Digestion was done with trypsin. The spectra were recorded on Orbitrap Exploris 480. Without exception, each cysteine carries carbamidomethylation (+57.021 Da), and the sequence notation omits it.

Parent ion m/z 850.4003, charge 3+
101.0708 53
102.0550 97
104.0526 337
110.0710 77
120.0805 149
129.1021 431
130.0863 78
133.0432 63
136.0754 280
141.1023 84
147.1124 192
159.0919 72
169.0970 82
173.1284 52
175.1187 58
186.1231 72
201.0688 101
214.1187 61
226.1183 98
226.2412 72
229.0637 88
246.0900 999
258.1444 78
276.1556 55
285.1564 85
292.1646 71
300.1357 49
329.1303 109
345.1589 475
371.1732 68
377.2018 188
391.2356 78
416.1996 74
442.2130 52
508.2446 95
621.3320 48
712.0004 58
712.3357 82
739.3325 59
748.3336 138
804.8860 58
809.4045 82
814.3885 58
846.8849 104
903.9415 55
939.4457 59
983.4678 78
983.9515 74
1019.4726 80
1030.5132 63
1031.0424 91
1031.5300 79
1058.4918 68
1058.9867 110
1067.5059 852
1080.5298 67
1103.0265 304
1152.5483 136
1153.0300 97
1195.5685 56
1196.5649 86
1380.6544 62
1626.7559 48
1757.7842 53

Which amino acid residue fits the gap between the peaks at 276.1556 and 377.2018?
Spacing 101.0462 -> threonine (T), residue mass 101.0477.

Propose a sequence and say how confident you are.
{"MNVAPACLPERDWAESTLMTQ[Deamidated]K": "99%"}

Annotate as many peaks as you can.
246.09 b2; 1067.51 y18^2+; 345.16 b3; 129.10 y1-18; 104.05 imm. M; 1103.03 y19^2+; 147.11 y1; 377.20 y3; 1152.55 y20^2+; 1058.99 y18-17^2+; 329.13 int(PAC); 846.88 y14^2+; 102.06 imm. E; 508.24 y4; 229.06 b2-17; 285.16 int(NVA); 141.10 int(AP-28); 169.10 int(AP); 809.40 y7; 130.09 y1-17; 983.47 y16^2+; 258.14 y2-18; 416.20 b4; 159.09 imm. W; 186.12 int(NV-28); 371.17 int(CLP); 1058.49 y18-18^2+; 133.04 imm. C(cam); 214.12 int(NV); 1195.57 y10; 276.16 y2; 442.21 int(PACL); 621.33 y5

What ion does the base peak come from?
m/z 246.0900 is due to b2, that is, the first 2 residues (MN), charge 1+.